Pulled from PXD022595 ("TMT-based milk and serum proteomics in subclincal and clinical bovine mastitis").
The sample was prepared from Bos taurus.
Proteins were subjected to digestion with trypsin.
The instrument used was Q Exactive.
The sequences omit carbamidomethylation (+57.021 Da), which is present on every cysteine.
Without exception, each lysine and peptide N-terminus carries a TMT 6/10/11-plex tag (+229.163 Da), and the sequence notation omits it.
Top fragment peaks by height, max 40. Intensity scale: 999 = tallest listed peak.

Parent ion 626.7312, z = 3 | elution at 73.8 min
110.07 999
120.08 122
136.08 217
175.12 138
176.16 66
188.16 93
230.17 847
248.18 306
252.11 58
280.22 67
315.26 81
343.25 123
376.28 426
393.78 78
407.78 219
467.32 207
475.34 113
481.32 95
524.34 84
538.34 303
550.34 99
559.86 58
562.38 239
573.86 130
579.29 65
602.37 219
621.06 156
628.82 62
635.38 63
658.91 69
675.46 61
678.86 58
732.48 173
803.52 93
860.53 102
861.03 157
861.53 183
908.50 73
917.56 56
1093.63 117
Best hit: KLNFNAGLSVK, probability 99%
Modifications: only the fixed ones; Theoretical neutral mass: 1877.1707 Da; Bond coverage: 8 of 10; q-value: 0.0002; From protein: Complement component C9 (C9, Q3MHN2); Position in protein: 230-240; Organism: Bos taurus
Marked peaks:
* 120.08 = imm. F
* 230.17 = intact tag
* 376.28 = y1
* 407.78 = b3^2
* 475.34 = y2
* 481.32 = b4^2
* 538.34 = b5^2
* 562.38 = y3
* 573.86 = b6^2
* 602.37 = b7^2
* 621.06 = p-NH3^3
* 658.91 = b8^2
* 675.46 = y4
* 732.48 = y5
* 803.52 = y6
* 917.56 = y7